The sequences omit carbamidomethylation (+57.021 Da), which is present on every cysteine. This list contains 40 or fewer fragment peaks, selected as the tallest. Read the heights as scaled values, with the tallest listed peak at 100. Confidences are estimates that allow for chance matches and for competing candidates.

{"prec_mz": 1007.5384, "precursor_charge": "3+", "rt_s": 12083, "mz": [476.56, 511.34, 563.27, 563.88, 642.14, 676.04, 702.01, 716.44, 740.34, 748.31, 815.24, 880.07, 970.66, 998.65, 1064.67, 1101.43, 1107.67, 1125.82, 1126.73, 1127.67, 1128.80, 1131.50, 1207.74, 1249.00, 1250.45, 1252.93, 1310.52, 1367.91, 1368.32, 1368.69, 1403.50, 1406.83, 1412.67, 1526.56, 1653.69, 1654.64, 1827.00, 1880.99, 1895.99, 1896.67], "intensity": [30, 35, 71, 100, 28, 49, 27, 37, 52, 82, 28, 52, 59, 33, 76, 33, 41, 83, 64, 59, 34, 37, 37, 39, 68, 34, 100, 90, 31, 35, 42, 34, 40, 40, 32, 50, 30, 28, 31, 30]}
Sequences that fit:
1. TNPVLQLNLANAYLQGGQPQEAANILNR (0.90)
Modified residues: none | Molecular formula: C131H214N40O42 | Calculated monoisotopic mass: 3019.5839 Da | Error: +3.1 ppm | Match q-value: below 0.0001 | Protein match: Beta-barrel assembly-enhancing protease (bepA, Q8XAD2) | Residues: 374-401 | Organism: Escherichia coli | Measured neutral mass: 3019.593 Da | Order not shown by the fragments: T1-N2, P3-L5, Q6-A10, N11-Y13, G16-Q18, P19-R28
Peak labels:
y_10^2 563.27
y_14^2 748.31
b_10 1064.67
b_21^2 or y_10 1125.82
y_23^2 1249.00
y_12 or b_25^2 1310.52
y_13 1367.91
y_26^2 1403.50
b_13 1412.67
b_15 1653.69
b_18 1895.99

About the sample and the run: Taxon: Escherichia coli. Conditions of this sample: material: cells. Protein digestion was performed with trypsin. What were the spectra measured on? LTQ Orbitrap Elite. Fragments were measured at unit resolution, so match them within 0.5 m/z.